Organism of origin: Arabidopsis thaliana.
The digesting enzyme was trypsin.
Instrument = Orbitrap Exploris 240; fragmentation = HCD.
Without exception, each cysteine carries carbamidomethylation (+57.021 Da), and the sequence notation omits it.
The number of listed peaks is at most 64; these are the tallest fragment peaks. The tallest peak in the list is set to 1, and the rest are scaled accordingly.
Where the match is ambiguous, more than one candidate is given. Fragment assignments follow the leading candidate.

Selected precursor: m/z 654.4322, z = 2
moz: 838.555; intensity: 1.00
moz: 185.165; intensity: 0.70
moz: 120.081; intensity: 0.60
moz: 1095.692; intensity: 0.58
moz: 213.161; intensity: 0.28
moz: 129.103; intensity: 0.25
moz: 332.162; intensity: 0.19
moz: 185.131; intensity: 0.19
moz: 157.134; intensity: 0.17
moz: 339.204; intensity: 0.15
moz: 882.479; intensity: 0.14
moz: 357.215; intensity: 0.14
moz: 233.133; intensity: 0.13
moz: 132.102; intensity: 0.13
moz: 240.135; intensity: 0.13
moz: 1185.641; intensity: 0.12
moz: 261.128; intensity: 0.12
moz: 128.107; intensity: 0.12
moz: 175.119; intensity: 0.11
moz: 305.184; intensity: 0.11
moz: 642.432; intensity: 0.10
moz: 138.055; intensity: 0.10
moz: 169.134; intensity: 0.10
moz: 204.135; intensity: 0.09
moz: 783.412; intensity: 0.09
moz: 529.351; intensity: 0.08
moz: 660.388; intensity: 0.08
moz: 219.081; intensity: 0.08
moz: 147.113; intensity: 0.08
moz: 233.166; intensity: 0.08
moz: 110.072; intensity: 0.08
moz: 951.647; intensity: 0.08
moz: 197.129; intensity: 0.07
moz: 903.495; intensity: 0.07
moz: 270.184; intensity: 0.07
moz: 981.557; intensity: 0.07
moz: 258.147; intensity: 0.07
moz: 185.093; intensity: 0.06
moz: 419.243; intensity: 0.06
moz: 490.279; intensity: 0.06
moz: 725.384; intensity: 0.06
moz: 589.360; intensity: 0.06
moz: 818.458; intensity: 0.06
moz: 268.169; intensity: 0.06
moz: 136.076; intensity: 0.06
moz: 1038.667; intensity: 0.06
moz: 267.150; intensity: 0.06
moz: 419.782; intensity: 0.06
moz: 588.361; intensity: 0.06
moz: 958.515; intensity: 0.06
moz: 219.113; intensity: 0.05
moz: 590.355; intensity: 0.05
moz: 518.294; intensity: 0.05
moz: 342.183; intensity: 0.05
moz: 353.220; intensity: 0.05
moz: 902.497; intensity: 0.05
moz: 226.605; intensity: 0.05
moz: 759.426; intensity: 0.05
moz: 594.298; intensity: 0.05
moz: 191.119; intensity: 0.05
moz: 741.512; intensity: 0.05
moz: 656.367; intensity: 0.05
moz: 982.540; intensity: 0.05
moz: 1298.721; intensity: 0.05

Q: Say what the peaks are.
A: 169.134 PV-CO internal, 175.119 y1, 185.165 a2, 197.129 PV internal, 213.161 b2, 240.135 IGS-H2O internal, 258.147 IGS internal, 270.184 b3, 339.204 b4-H2O, 357.215 b4, 419.782 y8 2+, 529.351 y5, 642.432 y6, 741.512 y7, 838.555 y8, 951.647 y9, 1038.667 y10, 1095.692 y11

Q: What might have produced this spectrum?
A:
  VIGSLPVIGLLAR - almost certain, 99%
Apparently also in the isolation window: LAM(+15.99)LAFLGFVVQHNVTGK, 3+, precursor 654.36. Ions: 147.113 y1, 185.131 b2, 204.135 y2, 305.184 y3, 518.294 y5, 783.412 y7, 882.479 y8, 981.557 y9, 1185.641 y11, 1298.721 y12